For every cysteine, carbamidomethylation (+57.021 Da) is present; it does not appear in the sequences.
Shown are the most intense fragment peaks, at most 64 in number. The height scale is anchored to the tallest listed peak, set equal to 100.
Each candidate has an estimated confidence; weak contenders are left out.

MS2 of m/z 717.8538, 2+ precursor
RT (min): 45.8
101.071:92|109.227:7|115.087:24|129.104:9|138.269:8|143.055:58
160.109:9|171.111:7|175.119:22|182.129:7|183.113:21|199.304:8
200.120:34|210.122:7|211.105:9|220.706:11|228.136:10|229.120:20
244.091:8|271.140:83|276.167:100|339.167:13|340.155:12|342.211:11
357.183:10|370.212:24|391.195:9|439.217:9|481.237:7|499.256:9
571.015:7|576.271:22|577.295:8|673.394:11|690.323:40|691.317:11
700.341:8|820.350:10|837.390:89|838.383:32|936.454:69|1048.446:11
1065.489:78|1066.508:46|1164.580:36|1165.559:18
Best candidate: AAQVEVFNGQDTR (very strong)
Modified residues: none | Elemental formula: C60H95N19O22 | Calculated mass: 1433.6899 Da | Mass error: +2.2 ppm | Intensity explained: 66% | Bonds covered: 9 of 12 | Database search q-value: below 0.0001 | From protein: Regulatory protein MsrR (SP_1368, A0A0H2UQH2) | Residues: 129-141 | Taxon: Streptococcus pneumoniae | Order taken from the database: A1-Q3, G9-Q10
What each peak is:
* 175.119 = y1
* 276.167 = y2
* 391.195 = y3
* 576.271 = y5
* 690.323 = y6
* 837.390 = y7
* 936.454 = y8
* 1065.489 = y9
* 1164.580 = y10
* 271.140 = b3
* 370.212 = b4
* 499.256 = b5
* 820.350 = y7-NH3
* 481.237 = b5-H2O
* 115.087 = a2
* 342.211 = a4
* 228.136 = int. QV
* 229.120 = int. VE
* 244.091 = int. QD
* 101.071 = Imm-Q

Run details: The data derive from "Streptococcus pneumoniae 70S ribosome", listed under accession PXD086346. Source species: Streptococcus pneumoniae TIGR4. Conditions of this sample: strain: TIGR4; material: purified 70S ribosome; extract: in-gel trypsin digest, three gel slices. Proteolysis: trypsin. Measurements were performed with Q Exactive HF as the instrument.